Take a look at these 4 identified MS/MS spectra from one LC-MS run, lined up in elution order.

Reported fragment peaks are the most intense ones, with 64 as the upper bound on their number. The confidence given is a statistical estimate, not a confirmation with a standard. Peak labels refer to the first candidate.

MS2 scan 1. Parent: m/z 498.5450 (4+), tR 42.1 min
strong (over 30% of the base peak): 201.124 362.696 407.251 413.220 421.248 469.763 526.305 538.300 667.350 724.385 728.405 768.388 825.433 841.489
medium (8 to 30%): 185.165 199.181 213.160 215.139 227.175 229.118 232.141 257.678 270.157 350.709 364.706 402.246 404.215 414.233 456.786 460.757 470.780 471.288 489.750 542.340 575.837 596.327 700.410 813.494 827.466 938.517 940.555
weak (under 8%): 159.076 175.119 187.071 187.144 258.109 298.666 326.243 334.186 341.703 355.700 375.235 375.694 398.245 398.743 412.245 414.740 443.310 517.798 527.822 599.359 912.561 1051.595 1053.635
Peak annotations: 175.119 [y_1+ +R] | 232.141 [y_2+ +G] | 402.246 [y_4+ +GI] | 270.157 [y_5++ +H] | 596.327 [y_6+ +G] | 298.666 [y_6++] | 334.186 [y_7++ +A] | 724.385 [y_8+ +G] | 362.696 [y_8++] | 825.433 [y_9+ +T] | 413.220 [y_9++] | 938.517 [y_10+ +I] | 469.763 [y_10++] | 1051.595 [y_11+ +L] | 526.305 [y_11++] | 575.837 [y_12++ +V] | 542.340 [b_5+] | 599.359 [b_6+ +G] | 728.405 [b_7+ +E] | 364.706 [b_7++] | 841.489 [b_8+ +I] | 421.248 [b_8++] | 940.555 [b_9+ +V] | 470.780 [b_9++] | 1053.635 [b_10+ +L] | 404.215 [y_9-H2O++] | 460.757 [y_10-H2O++] | 355.700 [b_7-H2O++] | 412.245 [b_8-H2O++] | 700.410 [a_7+] | 813.494 [a_8+] | 912.561 [a_9+] | 159.076 [int TG] | 185.165 [int IV-CO] | 187.071 [int GE] | 187.144 [int IT-CO] | 199.181 [int LI-CO] | 213.160 [int IV] | 215.139 [int IT] | 227.175 [int LI] | 258.109 [int AGE] | 326.243 [int IVL]
Proposed peptide: RKSVAGEIVLITGAGHGIGR - secure

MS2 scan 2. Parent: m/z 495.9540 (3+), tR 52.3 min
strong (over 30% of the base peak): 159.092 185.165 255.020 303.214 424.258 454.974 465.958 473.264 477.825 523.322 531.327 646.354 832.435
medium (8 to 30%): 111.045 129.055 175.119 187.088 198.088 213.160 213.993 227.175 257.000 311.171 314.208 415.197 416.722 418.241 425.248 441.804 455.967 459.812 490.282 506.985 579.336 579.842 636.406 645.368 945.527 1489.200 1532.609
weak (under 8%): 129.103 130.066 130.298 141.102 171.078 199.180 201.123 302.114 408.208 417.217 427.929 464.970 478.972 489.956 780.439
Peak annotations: 175.119 [y_1+ +R] | 303.214 [y_2+ +K] | 418.241 [y_3+ +N(deam)] | 531.327 [y_4+ +I] | 646.354 [y_5+ +D] | 832.435 [y_6+ +W] | 416.722 [y_6++] | 945.527 [y_7+ +L] | 473.264 [y_7++] | 579.336 [y_9++ +LV] | 408.208 [y_6-NH3++] | 198.088 [b_2-H2O+] | 311.171 [b_3-H2O+] | 424.258 [b_4-H2O+] | 523.322 [b_5-H2O+] | 636.406 [b_6-H2O+] | 489.956 [precursor-H2O+++] | 490.282 [precursor-NH3+++] | 185.165 [int LV-CO] | 199.180 [int IL-CO] | 201.123 [int SI] | 213.160 [int LV] | 227.175 [int IL] | 302.114 [int WD] | 314.208 [int SIL] | 415.197 [int LWD] | 159.092 [immonium W] | 579.842 [y_9++ isotope]
Proposed peptide: QSILVLWDIN(deam)KR - secure

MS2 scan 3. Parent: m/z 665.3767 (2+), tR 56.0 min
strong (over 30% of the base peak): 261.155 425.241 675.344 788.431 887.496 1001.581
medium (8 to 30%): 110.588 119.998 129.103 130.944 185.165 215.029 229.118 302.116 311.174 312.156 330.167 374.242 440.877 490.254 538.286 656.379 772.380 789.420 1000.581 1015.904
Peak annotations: 261.155 [y_2+ +NK] | 374.242 [y_3+ +I] | 675.344 [y_5+ +WD] | 788.431 [y_6+ +L] | 887.496 [y_7+ +V] | 1000.581 [y_8+ +L] | 330.167 [b_3+ +Q(deam)SI] | 129.103 [y_1-H2O+] | 312.156 [b_3-H2O+] | 425.241 [b_4-H2O+] | 229.118 [int DI]
Proposed peptide: Q(deam)SILVLWDINK - secure

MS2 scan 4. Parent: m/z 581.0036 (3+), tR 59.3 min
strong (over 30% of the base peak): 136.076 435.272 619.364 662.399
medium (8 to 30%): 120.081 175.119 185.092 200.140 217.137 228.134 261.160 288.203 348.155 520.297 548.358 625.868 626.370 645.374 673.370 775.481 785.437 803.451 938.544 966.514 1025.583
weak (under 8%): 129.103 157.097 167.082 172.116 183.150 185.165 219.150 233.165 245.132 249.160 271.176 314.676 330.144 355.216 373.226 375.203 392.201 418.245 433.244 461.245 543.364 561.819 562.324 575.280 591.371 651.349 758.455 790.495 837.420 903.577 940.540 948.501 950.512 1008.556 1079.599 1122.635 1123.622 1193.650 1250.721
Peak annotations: 175.119 [y_1+ +R] | 288.203 [y_2+ +L] | 435.272 [y_3+ +F] | 548.358 [y_4+ +I] | 662.399 [y_5+ +N] | 775.481 [y_6+ +I] | 938.544 [y_7+ +Y] | 1025.583 [y_8+ +S] | 1122.635 [y_9+ +P] | 561.819 [y_9++] | 373.226 [b_3+ +KMI] | 520.297 [b_4+ +F] | 619.364 [b_5+ +V] | 803.451 [b_7+ +PS] | 966.514 [b_8+ +Y] | 1079.599 [b_9+ +I] | 1193.650 [b_10+ +N] | 271.176 [y_2-NH3+] | 418.245 [y_3-NH3+] | 645.374 [y_5-NH3+] | 758.455 [y_6-NH3+] | 1008.556 [y_8-NH3+] | 355.216 [b_3-H2O+] | 785.437 [b_7-H2O+] | 948.501 [b_8-H2O+] | 591.371 [a_5+] | 157.097 [int PS-CO] | 167.082 [int PS-H2O] | 185.092 [int PS] | 200.140 [int IN-CO] | 217.137 [int MI-CO] | 228.134 [int IN] | 233.165 [int IF-CO] | 245.132 [int MI] | 261.160 [int IF] | 330.144 [int PSY-H2O] | 348.155 [int PSY] | 375.203 [int NIF] | 392.201 [int MIF] | 575.280 [int PSYIN] | 120.081 [immonium F] | 136.076 [immonium Y] | 562.324 [y_9++ isotope]
Proposed peptide: KMIFVPSYINIFLR - secure

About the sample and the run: The sample material stems from Homo sapiens. The peptides result from digestion with trypsin. MS2 fragmentation method: HCD.